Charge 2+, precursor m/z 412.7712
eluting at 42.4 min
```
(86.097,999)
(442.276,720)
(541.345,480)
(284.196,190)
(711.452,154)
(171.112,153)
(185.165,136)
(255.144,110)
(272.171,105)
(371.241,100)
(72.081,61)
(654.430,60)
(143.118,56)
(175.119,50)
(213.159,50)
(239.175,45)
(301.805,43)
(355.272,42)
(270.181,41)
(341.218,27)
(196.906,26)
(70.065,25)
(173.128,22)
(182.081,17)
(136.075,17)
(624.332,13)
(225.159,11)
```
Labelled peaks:
175.119 → y1 +R
272.171 → y2 +P
371.241 → y3 +V
442.276 → y4 +A
541.345 → y5 +V
654.430 → y6 +L
711.452 → y7 +G
171.112 → b2 +LG
284.196 → b3 +L
255.144 → y2-17
143.118 → a2
185.165 → LV-28 internal
213.159 → LV internal
270.181 → GLV internal
341.218 → GLVA internal
70.065 → imm P
72.081 → imm V
86.097 → imm L/I
First choice: LGLVAVPR
How sure: 99%
Modified residues: none
Theoretical neutral mass: 823.5280 Da
Precursor mass error: -0.2 ppm
From protein: Large ribosomal subunit protein bL27m (SMACR_07950, A0A8S8ZRC1)
Species: Sordaria macrospora
Order not fixed by the main ion series: none

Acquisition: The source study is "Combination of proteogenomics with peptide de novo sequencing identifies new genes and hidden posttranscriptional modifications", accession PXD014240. Sample species: Sordaria macrospora. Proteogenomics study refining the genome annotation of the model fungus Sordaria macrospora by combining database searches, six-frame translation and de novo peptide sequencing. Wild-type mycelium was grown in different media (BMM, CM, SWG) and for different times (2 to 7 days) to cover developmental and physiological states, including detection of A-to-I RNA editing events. The sample: strain: R19027 (wild type); genotype: wild type; genome: PRJNA391581; material: mycelium; time: 7 days; medium: BMM liquid medium; method: trypsin digestion, pH 8. Proteolytic enzyme: trypsin.